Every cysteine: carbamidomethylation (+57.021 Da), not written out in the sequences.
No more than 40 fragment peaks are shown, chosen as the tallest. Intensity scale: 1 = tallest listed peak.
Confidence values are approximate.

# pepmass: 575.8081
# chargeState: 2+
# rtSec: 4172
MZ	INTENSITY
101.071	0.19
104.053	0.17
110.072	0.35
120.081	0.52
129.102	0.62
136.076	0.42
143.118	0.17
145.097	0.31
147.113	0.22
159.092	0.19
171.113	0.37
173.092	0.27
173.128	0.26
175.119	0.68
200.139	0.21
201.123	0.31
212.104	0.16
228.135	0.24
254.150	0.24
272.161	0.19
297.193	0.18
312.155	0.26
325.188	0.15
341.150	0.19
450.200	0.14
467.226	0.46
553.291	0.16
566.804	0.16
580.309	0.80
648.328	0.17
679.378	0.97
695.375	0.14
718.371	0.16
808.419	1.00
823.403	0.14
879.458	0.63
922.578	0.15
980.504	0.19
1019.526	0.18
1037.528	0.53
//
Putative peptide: LGTAEVIYER [99%]
Modifications: none | Formula: C51H83N13O17 | Calculated monoisotopic mass: 1149.6030 Da | Explained intensity: 60% | Backbone bonds with an ion: 8 of 9 | Source protein: RRM domain-containing protein (DPMN_034332, A0A9D4RKU4) | Position in protein: 48-57 | Residues the ladder does not order: Y8-E9
Fragment assignments: 175.119: y1, 467.226: y3, 580.309: y4, 679.378: y5, 808.419: y6, 879.458: y7, 980.504: y8, 1037.528: y9, 171.113: b2, 272.161: b3, 450.200: y3-NH3, 254.150: b3-H2O, 325.188: b4-H2O, 143.118: a2, 566.804: precursor-H2O^2, 145.097: internal TA-CO, 173.092: internal TA, 136.076: imm(Y)

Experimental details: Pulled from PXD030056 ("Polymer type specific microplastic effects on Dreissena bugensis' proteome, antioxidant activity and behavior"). Organism of origin: Dreissena rostriformis bugensis. Recorded for this sample: material: digestive gland. The proteins underwent trypsin digestion. Spectra were acquired on Q Exactive HF-X.